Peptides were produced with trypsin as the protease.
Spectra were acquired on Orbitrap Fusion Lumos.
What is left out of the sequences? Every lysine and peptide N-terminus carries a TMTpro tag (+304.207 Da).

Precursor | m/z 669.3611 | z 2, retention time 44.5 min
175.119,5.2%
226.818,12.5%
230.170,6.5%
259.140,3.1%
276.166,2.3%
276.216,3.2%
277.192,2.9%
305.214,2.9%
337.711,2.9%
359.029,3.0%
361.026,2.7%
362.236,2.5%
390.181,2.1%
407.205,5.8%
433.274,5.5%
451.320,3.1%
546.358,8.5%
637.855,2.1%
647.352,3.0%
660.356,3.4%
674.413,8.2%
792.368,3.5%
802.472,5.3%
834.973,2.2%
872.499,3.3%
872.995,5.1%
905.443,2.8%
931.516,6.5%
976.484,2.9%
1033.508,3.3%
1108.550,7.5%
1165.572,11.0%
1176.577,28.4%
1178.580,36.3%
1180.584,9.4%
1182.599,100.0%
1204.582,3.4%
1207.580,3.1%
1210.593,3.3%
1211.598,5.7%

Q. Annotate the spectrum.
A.
  175.119 y1
  276.166 y2
  407.205 y3
  792.368 y6
  905.443 y7
  976.484 y8
  362.236 b1
  433.274 b2
  546.358 b3
  674.413 b4
  802.472 b5
  931.516 b6
  259.140 y2-NH3
  390.181 y3-NH3
  660.356 prec-H2O²⁺
  305.214 tag ion

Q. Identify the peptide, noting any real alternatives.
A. GALQQEMTR
Confidence: 0.99

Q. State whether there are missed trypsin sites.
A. There are none.